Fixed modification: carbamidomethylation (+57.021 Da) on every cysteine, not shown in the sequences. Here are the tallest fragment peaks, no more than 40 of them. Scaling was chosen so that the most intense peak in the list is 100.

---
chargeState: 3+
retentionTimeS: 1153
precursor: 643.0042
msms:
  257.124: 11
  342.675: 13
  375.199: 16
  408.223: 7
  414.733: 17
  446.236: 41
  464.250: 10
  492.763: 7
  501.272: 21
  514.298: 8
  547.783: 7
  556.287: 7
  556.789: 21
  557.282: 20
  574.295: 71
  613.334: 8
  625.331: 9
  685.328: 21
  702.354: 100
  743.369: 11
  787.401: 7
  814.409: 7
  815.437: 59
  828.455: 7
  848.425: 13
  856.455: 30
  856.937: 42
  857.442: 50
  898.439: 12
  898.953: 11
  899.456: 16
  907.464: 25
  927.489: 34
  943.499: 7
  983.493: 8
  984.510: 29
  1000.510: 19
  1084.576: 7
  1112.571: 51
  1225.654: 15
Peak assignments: 375.199 = y3, 446.236 = y4, 574.295 = y5, 702.354 = y6, 815.437 = y7, 408.223 = y7++, 943.499 = y8, 1000.510 = y9, 856.937 = y16++, 907.464 = y17++, 743.369 = b7, 856.455 = b8, 927.489 = b9, 464.250 = b9++, 984.510 = b10, 492.763 = b10++, 1112.571 = b11, 556.789 = b11++, 1225.654 = b12, 613.334 = b12++, 556.287 = y5-H2O, 685.328 = y6-NH3, 342.675 = y6-H2O++, 983.493 = y9-NH3, 848.425 = y16-NH3++, 898.953 = y17-NH3++, 547.783 = b11-H2O++, 828.455 = a8, 1084.576 = a11, 257.124 = int. QQ, 857.442 = y16++ M+1, 899.456 = y17-NH3++ M+1
Interpretation: LTAERDGLAGQLQQAEAR
Chance of being right: 99%
Explained intensity: 88%
Cleavages seen: 11 of 17
Organism: Myxococcus xanthus
Residues whose order the peaks leave open: A3-G7, E16-R18

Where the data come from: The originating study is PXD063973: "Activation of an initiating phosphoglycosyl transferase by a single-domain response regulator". Sample origin: Myxococcus xanthus DK 1622. Recorded for this sample: strain: DK1622 background; material: cells. Digestion was done with trypsin. These are HCD spectra acquired on Orbitrap Exploris 480.